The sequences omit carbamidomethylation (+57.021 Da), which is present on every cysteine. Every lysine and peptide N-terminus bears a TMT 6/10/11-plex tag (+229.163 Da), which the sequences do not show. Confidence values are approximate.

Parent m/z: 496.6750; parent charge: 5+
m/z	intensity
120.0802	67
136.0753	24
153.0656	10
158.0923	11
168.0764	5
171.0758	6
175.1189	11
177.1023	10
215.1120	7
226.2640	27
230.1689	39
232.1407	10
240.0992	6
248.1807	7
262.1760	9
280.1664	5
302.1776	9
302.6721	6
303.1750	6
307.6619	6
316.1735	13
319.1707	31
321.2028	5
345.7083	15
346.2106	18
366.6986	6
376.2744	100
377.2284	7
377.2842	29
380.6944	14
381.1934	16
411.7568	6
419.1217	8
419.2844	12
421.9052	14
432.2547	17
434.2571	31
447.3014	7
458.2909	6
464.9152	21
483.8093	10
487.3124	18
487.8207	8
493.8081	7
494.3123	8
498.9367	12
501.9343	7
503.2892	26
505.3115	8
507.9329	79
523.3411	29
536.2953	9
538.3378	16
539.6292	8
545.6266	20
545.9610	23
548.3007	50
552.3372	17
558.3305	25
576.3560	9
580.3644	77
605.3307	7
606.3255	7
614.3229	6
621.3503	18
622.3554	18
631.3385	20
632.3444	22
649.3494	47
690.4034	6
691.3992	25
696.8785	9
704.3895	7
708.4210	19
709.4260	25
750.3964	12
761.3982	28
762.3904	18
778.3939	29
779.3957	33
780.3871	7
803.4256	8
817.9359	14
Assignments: 175.1189 (y1 +R); 232.1407 (y2 +G); 319.1707 (y3 +S); 432.2547 (y4 +L); 503.2892 (y5 +A); 316.1735 (y6 2+ +Q); 366.6986 (y7 2+ +T); 419.2844 (b3 2+ +LKH); 483.8093 (b4 2+ +E); 552.3372 (b5 2+ +H); 632.3444 (b6 2+ +C); 421.9052 (b6 3+); 696.8785 (b7 2+ +E); 464.9152 (b7 3+); 761.3982 (b8 2+ +E); 507.9329 (b8 3+); 817.9359 (b9 2+ +L); 545.6266 (b9 3+); 158.0923 (y1-NH3); 215.1120 (y2-NH3); 614.3229 (y6-NH3); 307.6619 (y6-NH3 2+); 419.1217 (internal CEE); 230.1689 (tag ion); 545.9610 (b9 3+ isotope)
Call: LKHEHCEELLTQALSGR
Reliability: 99%
Monoisotopic mass: 2478.3419 Da | Error: -1.3 ppm | Backbone bonds with an ion: 14 of 16 | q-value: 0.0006 | Precursor neutral mass: 2478.339 Da | Stretches of unproven order: L1-H3

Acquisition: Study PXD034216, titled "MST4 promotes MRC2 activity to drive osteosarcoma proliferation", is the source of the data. This one is from Homo sapiens. The protease used was trypsin. Instrument: Orbitrap Fusion; fragmentation: HCD.